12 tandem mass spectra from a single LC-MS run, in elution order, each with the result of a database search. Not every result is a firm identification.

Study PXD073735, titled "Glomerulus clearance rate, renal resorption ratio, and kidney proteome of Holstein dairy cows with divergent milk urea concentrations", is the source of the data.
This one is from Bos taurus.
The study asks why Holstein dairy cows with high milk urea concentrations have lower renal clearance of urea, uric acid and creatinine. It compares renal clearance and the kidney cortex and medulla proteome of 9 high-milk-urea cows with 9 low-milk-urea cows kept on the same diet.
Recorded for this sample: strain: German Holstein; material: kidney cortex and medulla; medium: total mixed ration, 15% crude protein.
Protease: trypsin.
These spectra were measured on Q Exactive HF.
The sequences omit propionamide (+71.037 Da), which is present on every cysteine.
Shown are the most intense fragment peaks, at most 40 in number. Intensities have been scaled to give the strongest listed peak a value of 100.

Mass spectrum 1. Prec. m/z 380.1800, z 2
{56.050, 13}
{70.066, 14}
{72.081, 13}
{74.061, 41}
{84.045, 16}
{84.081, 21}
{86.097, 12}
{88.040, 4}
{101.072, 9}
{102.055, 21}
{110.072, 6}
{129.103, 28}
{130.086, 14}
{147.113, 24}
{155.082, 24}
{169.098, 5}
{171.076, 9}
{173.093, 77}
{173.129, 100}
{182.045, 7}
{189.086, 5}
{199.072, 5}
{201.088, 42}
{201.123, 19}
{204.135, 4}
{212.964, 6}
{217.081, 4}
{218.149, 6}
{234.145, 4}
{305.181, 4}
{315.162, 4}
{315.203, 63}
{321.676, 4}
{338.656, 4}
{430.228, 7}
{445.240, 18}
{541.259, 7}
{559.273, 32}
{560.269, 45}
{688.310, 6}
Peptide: AEEDPAK
Match probability: 0.99
Peak annotations:
70.066	imm(P)
84.045	imm(E-H2O)
84.081	imm(K-NH3)
88.040	imm(D)
102.055	imm(E)
129.103	y1-H2O
130.086	y1-NH3
147.113	y1
169.098	internal-PA
173.093	a2
201.088	b2
201.123	y2-NH3
218.149	y2
315.203	y3
430.228	y4
541.259	y5-H2O
559.273	y5
688.310	y6

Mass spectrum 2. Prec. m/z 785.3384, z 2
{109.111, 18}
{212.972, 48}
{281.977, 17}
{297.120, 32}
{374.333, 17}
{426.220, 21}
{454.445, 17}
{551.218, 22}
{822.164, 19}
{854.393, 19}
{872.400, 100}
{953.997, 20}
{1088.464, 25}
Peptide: (pyro)-QGQGQSEPGEYHNR
Match probability: 0.90
Peak annotations:
297.120	b3
426.220	y3
551.218	b6-H2O
854.393	y7-H2O
872.400	y7
1088.464	y9

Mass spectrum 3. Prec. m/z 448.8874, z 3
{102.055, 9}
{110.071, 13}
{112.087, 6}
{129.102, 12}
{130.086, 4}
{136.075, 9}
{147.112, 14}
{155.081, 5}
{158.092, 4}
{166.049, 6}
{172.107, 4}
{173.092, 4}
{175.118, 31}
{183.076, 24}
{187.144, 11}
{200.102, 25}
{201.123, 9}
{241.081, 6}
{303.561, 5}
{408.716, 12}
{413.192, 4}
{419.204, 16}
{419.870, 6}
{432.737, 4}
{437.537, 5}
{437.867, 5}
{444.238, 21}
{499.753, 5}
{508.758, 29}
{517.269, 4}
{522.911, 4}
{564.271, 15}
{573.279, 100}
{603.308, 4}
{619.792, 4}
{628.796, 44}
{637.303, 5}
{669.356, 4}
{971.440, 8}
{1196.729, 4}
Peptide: AQEEAGRLEADR
Match probability: 0.99
Peak annotations:
102.055	imm(E)
112.087	imm(R-NH3)
158.092	y1-NH3
172.107	a2
175.118	y1
183.076	b2-NH3
200.102	b2
408.716	y7^2
444.238	y8^2
499.753	y9-H2O^2
508.758	y9^2
564.271	y10-H2O^2
573.279	y10^2
603.308	y5
628.796	y11-NH3^2
637.303	y11^2

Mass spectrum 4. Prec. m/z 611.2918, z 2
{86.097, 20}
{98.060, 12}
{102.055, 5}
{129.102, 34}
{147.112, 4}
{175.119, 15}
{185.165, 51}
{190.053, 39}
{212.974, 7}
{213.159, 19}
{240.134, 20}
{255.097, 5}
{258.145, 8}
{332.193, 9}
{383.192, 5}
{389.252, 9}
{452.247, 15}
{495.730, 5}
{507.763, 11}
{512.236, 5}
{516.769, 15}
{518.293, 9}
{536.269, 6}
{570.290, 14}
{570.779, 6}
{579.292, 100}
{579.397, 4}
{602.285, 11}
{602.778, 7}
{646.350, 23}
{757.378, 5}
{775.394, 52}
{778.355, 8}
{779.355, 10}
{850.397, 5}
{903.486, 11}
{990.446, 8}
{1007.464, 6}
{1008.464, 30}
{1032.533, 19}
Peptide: (ac)-M(ox)EKEQETLR
Match probability: 0.99
Peak annotations:
86.097	imm(L/I)
102.055	imm(E)
175.119	y1
190.053	b1
240.134	internal-EK-H2O
255.097	b2-CH4SO
258.145	internal-EK
383.192	b3-CH4SO
389.252	y3
452.247	y7^2
507.763	y8-H2O^2
512.236	b4-CH4SO
516.769	y8^2
518.293	y4
579.292	precursor-CH4SO^2
602.285	precursor-H2O^2
602.778	precursor-NH3^2
646.350	y5
757.378	y6-H2O
775.394	y6
903.486	y7
1032.533	y8

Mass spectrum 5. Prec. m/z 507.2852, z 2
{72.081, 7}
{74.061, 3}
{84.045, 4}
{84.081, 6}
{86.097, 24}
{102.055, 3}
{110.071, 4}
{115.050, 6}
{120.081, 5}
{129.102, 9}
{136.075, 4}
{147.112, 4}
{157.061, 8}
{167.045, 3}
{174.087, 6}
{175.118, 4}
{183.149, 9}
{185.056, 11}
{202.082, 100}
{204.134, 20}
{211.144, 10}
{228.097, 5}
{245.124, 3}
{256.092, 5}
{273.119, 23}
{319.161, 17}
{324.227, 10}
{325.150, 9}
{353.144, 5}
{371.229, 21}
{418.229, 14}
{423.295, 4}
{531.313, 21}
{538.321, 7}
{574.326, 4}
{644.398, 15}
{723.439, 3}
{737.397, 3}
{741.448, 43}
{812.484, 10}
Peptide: SNAPILVDGK
Match probability: 0.99
Peak annotations:
72.081	imm(V)
84.081	imm(K-NH3)
86.097	imm(L/I)
129.102	y1-H2O
147.112	y1
174.087	a2
183.149	internal-PI-CO
185.056	b2-NH3
202.082	b2
204.134	y2
211.144	internal-PI
245.124	a3
256.092	b3-NH3
273.119	b3
319.161	y3
324.227	internal-PIL
353.144	b4-NH3
371.229	y7^2
418.229	y4
423.295	internal-PILV
531.313	y5
538.321	internal-PILVD
644.398	y6
723.439	y7-H2O
741.448	y7
812.484	y8

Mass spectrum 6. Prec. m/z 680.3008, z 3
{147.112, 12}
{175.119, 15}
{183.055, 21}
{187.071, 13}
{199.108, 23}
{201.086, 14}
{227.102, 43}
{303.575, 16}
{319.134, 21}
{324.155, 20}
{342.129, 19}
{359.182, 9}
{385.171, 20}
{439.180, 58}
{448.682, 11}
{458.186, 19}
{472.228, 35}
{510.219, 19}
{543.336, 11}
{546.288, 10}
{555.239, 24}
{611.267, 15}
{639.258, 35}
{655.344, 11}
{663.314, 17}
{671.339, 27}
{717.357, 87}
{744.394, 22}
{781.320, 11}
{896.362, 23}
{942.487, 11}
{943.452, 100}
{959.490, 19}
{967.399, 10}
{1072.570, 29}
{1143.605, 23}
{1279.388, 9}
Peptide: QEEAPPEDAEPEPSEAWK
Match probability: 0.90
Peak annotations:
147.112	y1
324.155	internal-PPE
342.129	internal-PED
359.182	y6^2
385.171	internal-PSEA
439.180	internal-PPED
458.186	b4
472.228	y8^2
510.219	internal-PPEDA
555.239	b5
611.267	internal-PEPSEA
639.258	internal-PPEDAE
717.357	y6
896.362	b8
943.452	y8
967.399	b9

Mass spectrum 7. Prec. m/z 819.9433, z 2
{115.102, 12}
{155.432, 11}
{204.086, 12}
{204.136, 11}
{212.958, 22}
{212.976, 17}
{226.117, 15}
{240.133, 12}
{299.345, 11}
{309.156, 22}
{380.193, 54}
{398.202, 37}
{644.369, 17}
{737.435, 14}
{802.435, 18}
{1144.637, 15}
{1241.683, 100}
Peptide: TGPAAPTAAVASGAALQGK
Match probability: 0.90
Peak annotations:
204.136	y2
226.117	internal-GPA
240.133	internal-PAA
309.156	b4-H2O
380.193	b5-H2O
398.202	b5
644.369	y7
802.435	y9
1144.637	y13
1241.683	y14

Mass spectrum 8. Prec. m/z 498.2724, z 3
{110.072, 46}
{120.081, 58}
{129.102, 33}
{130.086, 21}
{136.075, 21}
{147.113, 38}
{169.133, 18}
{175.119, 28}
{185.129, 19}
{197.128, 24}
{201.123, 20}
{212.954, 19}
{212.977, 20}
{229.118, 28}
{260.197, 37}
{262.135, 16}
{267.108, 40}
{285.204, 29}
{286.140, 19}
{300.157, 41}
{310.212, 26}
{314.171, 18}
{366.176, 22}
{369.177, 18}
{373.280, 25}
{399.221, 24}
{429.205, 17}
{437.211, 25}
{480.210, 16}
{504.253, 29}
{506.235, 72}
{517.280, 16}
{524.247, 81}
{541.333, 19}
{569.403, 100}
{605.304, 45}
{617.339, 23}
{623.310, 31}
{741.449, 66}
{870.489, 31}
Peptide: HEVASVEGDPVILK
Match probability: 0.99
Peak annotations:
110.072	imm(H)
129.102	y1-H2O
130.086	y1-NH3
147.113	y1
169.133	internal-PV-CO
197.128	internal-PV
201.123	internal-EV-CO
229.118	internal-EV
260.197	y2
267.108	b2
285.204	y5^2
286.140	internal-VEG
300.157	internal-EVA
310.212	internal-PVI
366.176	b3
369.177	internal-GDPV
373.280	y3
437.211	b4
506.235	b5-H2O
524.247	b5
569.403	y5
605.304	b6-H2O
623.310	b6
741.449	y7
870.489	y8

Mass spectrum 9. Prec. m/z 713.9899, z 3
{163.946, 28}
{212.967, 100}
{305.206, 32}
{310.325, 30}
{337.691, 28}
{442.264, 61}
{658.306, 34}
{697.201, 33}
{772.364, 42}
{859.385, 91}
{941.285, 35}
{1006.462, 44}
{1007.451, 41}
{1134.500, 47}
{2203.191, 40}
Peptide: KGEQNSSGTSSAFSNYFNSK
Match probability: 0.60
Peak annotations:
772.364	y6
859.385	y7
1006.462	y8
1134.500	b12

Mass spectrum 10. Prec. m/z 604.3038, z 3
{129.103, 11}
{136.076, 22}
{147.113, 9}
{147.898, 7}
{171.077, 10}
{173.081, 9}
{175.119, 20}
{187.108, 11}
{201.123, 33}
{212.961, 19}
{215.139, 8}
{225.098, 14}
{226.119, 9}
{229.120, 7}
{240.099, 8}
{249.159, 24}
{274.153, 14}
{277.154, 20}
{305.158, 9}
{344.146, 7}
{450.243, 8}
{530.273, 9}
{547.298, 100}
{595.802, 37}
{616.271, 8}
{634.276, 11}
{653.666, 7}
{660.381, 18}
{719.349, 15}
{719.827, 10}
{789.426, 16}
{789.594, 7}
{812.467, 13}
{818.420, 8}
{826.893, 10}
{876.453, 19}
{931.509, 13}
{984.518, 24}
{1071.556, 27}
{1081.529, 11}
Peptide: QEYVGGISTSEIPQFR
Match probability: 0.45
Could also be: QEYVGGLSTSEIPQFR (prob. 0.45)
Leucine and isoleucine cannot be told apart here.
Peak annotations (top candidate):
136.076	imm(Y)
175.119	y1
201.123	internal-IS
226.119	internal-PQ
240.099	b2-H2O
274.153	y4^2
305.158	y2-NH3
450.243	y3
530.273	y4-NH3
547.298	y4
616.271	b6-H2O
634.276	b6
660.381	y5
789.426	y6
876.453	y7

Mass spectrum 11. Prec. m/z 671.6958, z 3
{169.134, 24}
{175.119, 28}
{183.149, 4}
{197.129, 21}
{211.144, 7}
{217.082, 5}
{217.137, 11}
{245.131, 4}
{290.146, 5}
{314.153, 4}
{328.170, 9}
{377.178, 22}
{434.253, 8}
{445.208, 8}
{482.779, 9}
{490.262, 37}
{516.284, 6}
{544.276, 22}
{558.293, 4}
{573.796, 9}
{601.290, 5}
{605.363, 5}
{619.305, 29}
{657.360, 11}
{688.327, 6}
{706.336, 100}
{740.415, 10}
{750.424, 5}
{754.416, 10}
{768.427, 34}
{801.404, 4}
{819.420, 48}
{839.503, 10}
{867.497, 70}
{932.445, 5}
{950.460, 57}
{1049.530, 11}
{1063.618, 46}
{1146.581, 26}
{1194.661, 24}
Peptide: LPLPPSYVPVMLSELSDR
Match probability: 0.99
Peak annotations:
169.134	internal-VP-CO
175.119	y1
183.149	a2
197.129	internal-VP
211.144	b2
217.082	internal-SE
217.137	internal-ML-CO
245.131	internal-ML
290.146	y2
328.170	internal-PVM
377.178	y3
445.208	internal-PPSY
490.262	y4
544.276	internal-PPSYV
573.796	y10^2
601.290	y5-H2O
605.363	b6
619.305	y5
688.327	y6-H2O
706.336	y6
750.424	b7-H2O
768.427	b7
801.404	y7-H2O
819.420	y7
839.503	a8
867.497	b8
932.445	y8-H2O
950.460	y8
1049.530	y9
1063.618	b10
1146.581	y10
1194.661	b11

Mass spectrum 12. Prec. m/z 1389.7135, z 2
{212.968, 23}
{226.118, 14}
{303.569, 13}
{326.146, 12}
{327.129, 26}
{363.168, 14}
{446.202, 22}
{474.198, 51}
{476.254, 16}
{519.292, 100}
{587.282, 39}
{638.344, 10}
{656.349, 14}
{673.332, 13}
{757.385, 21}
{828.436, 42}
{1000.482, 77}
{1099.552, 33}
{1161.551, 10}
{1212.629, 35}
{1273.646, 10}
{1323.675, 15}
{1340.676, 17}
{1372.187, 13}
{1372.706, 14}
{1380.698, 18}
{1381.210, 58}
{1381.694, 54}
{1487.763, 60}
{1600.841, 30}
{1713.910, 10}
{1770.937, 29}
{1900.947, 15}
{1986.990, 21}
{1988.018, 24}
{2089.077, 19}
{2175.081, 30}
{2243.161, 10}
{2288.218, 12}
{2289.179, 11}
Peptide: QSGAFLSTSEGLIFQLVGDATHPQFK
Match probability: 0.99
Peak annotations:
226.118	internal-PQ
326.146	b4-H2O
327.129	b4-NH3
474.198	b5-NH3
519.292	y4
587.282	b6-NH3
656.349	y5
673.332	b7-H2O
757.385	y6
828.436	y7
1000.482	y9
1099.552	y10
1161.551	b12-NH3
1212.629	y11
1273.646	b13-H2O
1323.675	y12-NH3
1340.676	y12
1380.698	precursor-H2O^2
1381.210	precursor-NH3^2
1487.763	y13
1600.841	y14
1713.910	y15
1770.937	y16
1986.990	y18
2175.081	y20
2288.218	y21